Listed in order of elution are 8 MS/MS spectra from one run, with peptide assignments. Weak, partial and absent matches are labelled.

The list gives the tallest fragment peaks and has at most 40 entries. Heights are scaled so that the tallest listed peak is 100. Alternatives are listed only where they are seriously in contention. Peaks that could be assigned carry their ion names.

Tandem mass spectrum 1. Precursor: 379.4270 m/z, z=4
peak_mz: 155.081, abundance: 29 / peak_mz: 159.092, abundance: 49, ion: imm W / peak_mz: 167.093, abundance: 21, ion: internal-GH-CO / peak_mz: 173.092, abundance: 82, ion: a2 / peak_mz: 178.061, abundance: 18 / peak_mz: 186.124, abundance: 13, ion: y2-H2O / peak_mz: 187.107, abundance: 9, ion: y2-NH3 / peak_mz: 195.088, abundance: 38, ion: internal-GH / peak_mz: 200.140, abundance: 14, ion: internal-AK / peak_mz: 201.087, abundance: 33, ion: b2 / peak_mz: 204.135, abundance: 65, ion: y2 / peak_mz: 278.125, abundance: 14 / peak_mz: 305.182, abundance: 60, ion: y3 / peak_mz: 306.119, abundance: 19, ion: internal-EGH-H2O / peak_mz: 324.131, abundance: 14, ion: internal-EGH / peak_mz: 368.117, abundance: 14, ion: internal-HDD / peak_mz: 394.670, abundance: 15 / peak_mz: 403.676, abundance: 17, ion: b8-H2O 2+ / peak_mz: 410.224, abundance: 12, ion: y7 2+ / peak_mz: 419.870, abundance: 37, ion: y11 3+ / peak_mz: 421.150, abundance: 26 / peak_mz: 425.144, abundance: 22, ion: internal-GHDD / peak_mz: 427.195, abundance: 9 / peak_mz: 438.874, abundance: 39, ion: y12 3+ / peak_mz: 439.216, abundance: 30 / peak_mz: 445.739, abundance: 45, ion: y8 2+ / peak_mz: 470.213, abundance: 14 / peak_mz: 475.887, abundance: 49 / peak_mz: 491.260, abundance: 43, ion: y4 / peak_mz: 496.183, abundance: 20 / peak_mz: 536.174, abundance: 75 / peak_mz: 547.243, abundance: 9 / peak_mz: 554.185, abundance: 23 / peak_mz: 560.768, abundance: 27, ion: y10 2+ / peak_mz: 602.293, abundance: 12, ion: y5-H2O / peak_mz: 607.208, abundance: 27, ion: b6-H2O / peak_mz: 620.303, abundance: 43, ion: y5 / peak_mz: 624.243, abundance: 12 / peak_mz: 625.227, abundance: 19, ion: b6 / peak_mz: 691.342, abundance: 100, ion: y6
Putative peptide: AEGHDDAKAEWTGK
Confidence: confident, 99%
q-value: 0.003

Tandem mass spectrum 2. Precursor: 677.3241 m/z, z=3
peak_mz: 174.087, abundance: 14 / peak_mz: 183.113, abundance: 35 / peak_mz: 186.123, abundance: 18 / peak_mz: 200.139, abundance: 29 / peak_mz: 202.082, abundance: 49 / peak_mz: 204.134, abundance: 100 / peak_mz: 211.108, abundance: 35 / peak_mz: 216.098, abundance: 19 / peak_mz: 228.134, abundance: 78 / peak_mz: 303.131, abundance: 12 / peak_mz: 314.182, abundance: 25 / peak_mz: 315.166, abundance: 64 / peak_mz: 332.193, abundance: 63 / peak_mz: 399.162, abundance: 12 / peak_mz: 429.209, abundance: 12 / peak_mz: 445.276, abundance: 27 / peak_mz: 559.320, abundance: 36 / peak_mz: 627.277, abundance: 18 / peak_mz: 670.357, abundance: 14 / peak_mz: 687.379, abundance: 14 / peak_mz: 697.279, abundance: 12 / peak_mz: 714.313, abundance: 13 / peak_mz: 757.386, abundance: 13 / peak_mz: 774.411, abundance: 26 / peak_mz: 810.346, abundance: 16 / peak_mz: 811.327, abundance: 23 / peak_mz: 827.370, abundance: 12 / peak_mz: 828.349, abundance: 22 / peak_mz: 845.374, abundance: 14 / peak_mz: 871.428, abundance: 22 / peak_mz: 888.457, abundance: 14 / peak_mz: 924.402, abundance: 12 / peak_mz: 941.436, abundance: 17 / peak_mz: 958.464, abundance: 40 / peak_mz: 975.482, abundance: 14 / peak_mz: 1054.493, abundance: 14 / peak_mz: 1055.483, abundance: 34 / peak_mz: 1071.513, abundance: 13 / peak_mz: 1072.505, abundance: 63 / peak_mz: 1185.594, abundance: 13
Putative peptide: no reliable match

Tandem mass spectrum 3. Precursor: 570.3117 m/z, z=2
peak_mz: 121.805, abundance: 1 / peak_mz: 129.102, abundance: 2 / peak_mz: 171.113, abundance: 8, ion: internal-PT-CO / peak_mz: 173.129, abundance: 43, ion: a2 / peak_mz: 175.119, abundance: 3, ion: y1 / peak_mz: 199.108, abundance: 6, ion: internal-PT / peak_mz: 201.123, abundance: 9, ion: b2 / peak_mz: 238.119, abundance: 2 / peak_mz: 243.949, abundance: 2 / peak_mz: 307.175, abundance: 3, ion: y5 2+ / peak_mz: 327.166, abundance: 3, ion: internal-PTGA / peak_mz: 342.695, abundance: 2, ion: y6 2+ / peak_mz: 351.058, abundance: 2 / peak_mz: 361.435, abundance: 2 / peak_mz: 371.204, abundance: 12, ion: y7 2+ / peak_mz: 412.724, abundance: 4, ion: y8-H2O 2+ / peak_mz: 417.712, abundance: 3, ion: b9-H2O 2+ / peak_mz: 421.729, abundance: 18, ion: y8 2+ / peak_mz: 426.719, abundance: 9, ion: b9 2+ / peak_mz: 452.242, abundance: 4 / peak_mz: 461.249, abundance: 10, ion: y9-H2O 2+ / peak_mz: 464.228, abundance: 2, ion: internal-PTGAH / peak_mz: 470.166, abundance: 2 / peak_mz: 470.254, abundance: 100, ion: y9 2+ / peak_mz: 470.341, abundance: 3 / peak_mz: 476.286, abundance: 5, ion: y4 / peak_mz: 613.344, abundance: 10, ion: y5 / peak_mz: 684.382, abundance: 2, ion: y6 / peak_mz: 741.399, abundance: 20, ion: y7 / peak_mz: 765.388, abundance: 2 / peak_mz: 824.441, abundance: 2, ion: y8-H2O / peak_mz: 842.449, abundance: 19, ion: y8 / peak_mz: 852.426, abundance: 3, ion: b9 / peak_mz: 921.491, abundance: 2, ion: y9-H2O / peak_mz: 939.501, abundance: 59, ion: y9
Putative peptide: TVPTGAHSTIR
Confidence: confident, 99%
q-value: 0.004

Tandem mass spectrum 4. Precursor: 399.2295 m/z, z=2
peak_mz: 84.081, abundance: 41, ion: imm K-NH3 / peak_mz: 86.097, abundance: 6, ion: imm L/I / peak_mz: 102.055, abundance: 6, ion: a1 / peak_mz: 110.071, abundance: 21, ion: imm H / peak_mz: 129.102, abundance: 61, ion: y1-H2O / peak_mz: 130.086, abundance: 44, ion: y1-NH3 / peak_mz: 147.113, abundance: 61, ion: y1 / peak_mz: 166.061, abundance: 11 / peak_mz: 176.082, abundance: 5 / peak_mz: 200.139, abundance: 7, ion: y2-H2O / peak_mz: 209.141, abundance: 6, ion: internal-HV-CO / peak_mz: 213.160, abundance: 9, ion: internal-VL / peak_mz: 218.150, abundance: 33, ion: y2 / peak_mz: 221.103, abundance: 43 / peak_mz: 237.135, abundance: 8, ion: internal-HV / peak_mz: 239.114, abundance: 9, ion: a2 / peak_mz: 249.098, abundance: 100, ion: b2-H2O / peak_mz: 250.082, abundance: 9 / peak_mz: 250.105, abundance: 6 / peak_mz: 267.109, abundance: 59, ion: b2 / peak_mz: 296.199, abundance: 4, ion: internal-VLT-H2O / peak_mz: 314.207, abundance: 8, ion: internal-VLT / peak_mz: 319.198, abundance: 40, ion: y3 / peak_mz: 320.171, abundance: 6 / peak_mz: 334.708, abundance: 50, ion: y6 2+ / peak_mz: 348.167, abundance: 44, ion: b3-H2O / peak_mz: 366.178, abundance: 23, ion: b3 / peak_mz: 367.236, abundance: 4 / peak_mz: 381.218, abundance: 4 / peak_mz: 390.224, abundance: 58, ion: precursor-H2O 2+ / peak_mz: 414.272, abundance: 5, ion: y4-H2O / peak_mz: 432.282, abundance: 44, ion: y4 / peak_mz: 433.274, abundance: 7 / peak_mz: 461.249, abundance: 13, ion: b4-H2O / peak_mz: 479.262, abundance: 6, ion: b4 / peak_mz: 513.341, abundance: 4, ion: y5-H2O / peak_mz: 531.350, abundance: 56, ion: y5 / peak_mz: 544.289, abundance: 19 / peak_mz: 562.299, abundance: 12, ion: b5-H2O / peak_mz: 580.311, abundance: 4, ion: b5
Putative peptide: EHVLTAK
Confidence: confident, 99%
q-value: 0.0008

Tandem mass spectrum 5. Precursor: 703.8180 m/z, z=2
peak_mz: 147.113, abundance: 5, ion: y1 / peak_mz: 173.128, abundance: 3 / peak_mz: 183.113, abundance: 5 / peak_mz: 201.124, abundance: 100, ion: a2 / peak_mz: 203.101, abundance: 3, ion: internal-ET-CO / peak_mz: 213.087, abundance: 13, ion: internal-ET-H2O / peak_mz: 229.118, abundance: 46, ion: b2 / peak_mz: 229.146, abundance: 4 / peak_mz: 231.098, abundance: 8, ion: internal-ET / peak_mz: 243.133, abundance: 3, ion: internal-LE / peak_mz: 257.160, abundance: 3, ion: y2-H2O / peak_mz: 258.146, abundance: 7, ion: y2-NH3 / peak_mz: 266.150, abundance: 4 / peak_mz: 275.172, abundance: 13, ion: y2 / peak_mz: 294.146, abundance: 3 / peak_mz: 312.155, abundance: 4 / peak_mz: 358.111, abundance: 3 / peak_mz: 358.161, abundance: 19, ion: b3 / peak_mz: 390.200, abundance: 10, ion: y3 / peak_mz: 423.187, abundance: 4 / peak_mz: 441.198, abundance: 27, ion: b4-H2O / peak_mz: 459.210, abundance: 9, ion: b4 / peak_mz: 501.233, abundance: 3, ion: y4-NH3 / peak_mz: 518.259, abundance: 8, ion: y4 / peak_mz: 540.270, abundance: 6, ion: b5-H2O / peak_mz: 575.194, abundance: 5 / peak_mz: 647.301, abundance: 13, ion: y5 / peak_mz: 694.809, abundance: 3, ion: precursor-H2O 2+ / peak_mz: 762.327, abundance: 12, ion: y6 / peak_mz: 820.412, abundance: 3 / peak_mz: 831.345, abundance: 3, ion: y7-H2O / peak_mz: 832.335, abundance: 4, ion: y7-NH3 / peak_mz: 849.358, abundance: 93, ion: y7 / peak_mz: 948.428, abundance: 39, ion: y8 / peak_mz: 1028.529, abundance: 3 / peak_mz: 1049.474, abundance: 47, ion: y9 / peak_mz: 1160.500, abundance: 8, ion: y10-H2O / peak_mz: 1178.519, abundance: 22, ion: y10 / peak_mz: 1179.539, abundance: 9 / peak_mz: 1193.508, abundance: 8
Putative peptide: DLETVSDEQDQK
Confidence: confident, 99%
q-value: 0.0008

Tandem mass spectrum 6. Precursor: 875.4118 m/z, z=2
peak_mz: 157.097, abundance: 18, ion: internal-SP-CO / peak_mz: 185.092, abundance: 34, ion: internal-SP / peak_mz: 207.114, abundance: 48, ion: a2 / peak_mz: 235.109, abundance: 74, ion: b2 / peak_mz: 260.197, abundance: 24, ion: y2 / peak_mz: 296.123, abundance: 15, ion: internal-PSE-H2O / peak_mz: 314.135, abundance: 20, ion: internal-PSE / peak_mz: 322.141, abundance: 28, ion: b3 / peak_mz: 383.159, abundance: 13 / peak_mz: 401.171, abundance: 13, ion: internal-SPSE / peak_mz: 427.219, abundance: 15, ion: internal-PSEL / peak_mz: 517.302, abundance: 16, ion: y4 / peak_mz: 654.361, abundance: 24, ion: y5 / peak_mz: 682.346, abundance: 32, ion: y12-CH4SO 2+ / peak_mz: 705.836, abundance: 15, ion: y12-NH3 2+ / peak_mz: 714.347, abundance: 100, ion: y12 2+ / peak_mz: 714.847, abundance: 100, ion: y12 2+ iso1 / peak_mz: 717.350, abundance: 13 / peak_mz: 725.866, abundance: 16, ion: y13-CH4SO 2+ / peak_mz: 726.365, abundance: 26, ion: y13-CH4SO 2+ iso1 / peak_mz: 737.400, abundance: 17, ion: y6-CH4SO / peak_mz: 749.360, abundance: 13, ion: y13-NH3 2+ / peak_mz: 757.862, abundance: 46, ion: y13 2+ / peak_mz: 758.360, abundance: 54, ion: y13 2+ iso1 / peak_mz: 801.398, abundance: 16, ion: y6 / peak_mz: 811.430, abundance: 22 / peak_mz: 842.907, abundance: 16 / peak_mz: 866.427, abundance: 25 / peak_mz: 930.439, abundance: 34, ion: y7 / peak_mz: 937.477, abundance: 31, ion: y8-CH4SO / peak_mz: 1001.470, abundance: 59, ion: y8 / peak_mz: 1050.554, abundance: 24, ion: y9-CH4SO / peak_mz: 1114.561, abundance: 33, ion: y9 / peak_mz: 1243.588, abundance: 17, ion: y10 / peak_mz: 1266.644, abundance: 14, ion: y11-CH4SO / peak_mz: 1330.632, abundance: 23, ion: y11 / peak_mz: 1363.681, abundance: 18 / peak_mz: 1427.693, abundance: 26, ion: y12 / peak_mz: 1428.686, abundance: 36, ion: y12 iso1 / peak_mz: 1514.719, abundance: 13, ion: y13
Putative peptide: YASPSELAEM[+15.9949]HQEIK at M+1
Confidence: confident, 99%
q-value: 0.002

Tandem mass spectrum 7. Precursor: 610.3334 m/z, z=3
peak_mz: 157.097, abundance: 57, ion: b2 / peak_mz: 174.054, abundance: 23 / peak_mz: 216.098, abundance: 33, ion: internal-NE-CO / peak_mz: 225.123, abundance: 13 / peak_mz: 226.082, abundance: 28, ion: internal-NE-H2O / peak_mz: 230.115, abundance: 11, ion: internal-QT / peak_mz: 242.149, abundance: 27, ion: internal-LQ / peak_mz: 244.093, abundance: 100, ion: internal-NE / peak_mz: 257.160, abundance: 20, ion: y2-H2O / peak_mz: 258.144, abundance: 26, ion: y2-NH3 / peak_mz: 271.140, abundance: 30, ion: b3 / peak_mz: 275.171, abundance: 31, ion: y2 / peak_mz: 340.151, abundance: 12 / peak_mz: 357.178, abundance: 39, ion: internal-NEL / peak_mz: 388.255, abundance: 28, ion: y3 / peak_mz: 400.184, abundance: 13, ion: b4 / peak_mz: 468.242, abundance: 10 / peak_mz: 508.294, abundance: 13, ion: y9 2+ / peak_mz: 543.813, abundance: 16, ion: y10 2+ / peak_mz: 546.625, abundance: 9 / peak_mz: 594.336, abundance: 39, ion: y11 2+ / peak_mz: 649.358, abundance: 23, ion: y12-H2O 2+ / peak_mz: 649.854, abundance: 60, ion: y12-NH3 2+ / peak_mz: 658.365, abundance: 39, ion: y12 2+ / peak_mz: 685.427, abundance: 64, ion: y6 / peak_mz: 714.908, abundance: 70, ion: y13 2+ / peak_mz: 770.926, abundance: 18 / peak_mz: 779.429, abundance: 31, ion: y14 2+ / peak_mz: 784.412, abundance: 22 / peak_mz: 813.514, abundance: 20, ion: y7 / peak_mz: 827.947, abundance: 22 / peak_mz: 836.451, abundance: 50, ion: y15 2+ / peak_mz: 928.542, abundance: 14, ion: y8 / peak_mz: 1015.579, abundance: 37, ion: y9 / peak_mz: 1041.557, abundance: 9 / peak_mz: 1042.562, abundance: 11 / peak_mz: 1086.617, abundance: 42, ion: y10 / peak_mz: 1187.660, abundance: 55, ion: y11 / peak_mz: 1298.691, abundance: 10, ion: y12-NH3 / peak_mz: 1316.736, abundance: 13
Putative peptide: GVNELQTASDKPSILQK at M+1
Confidence: confident, 99%
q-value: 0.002

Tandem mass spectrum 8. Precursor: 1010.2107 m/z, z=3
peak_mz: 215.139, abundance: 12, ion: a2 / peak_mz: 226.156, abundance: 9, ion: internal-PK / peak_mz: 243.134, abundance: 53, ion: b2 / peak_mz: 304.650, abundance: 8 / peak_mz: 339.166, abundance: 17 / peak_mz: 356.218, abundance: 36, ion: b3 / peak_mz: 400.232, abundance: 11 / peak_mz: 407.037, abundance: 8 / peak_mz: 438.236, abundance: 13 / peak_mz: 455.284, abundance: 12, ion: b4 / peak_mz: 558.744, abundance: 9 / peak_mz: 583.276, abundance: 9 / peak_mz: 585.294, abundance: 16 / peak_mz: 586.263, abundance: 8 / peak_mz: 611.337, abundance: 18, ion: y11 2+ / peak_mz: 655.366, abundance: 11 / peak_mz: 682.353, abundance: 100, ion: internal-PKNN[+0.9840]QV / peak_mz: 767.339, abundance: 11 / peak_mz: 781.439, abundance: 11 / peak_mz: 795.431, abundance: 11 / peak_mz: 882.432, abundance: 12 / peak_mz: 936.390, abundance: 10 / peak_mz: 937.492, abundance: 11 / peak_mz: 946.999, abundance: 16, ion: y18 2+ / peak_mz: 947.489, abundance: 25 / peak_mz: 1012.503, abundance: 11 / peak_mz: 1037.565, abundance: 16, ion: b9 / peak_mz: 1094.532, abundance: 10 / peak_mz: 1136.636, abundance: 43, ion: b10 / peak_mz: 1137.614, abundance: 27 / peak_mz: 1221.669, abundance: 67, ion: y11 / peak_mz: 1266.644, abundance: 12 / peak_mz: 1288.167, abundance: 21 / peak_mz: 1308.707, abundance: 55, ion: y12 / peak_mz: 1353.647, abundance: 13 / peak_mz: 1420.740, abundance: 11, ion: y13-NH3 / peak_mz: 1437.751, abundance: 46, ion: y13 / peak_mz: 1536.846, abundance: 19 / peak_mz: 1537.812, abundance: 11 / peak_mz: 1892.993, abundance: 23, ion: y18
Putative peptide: IEIVPKNN[+0.9840]QVPTGTVESPIDVTSTYVVK
Confidence: tentative, 40%
Lower-ranked matches: IEIVPKN[+0.9840]NQVPTGTVESPIDVTSTYVVK - doubtful, 35%; IEIVPKNNQ[+0.9840]VPTGTVESPIDVTSTYVVK - doubtful, 10%

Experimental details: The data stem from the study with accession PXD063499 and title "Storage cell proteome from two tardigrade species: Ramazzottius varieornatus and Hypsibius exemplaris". Species in the dataset: Ramazzottius varieornatus and Hypsibius exemplaris. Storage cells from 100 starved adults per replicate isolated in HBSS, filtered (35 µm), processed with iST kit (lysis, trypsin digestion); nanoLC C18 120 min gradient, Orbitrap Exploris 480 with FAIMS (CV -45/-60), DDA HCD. Recorded for this sample: material: storage cells; treatment: starved 48 h. The protein sample was treated with trypsin for digestion. The instrument in this experiment was Orbitrap Exploris 480; ions were fragmented by HCD.